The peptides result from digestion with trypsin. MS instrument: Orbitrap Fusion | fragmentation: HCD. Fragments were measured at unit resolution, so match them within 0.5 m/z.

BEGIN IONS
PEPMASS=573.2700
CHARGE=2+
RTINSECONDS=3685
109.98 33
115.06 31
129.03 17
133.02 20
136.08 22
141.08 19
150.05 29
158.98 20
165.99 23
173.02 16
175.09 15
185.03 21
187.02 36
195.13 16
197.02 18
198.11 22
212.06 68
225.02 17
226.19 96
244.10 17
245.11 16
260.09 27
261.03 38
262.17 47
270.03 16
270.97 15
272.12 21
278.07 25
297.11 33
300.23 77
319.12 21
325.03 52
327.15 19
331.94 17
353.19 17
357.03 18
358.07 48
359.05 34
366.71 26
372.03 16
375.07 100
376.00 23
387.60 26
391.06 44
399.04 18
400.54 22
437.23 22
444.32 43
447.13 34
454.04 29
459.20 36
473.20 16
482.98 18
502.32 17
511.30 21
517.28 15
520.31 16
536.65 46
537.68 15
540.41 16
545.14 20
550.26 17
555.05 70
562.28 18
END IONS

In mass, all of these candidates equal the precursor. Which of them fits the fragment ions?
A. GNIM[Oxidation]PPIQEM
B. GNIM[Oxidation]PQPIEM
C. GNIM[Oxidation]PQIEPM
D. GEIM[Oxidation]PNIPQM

Candidate D, GEIM[Oxidation]PNIPQM. Number of matched b and y ions: 2 for A, 1 for B, 2 for C and 6 for D.

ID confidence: 99%
Assigned peaks: y1 at 150.05, y2 at 278.07, y3 at 375.07, b2 at 187.02, b3 at 300.23, b4 at 447.13, y2-18 at 260.09, a2 at 158.98, a3 at 272.12, y3 M+1 at 376.00